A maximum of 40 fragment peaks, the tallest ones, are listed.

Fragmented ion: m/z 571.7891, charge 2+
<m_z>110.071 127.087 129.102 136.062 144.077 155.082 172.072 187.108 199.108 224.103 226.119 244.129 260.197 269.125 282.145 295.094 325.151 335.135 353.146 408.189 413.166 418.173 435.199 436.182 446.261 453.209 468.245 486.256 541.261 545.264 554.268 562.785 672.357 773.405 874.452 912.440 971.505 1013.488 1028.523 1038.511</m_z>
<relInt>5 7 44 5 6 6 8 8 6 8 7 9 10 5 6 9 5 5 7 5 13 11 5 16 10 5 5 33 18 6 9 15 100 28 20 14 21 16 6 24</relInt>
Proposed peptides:
* NGPTTPEADKI 99%
Molecular formula: C48H79N13O19
Theoretical neutral mass: 1141.5615 Da
Precursor mass error: +1.9 ppm
Explained intensity: 61%
Cleavages seen: 7 of 10
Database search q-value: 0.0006
Measured neutral mass: 1141.564 Da
Peak labels:
127.09 → int GP-CO
144.08 → a2
155.08 → int GP
172.07 → b2
199.11 → int PT
244.13 → int DK
260.20 → y2
269.13 → b3
353.15 → b4-NH3
413.17 → int PEAD
446.26 → y4
453.21 → b5-H2O
486.26 → y9 2+
541.26 → int PEADK
562.79 → precursor-H2O 2+
672.36 → y6
773.41 → y7
874.45 → y8
971.51 → y9
1028.52 → y10

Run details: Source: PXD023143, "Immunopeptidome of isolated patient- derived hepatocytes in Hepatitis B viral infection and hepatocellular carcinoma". Sample species: Homo sapiens. Sample details: extract: HLA-I bound peptides (immunoprecipitation). Sample preparation did not include digestion with a protease. The instrument was Orbitrap Fusion Lumos, and the fragmentation method was HCD.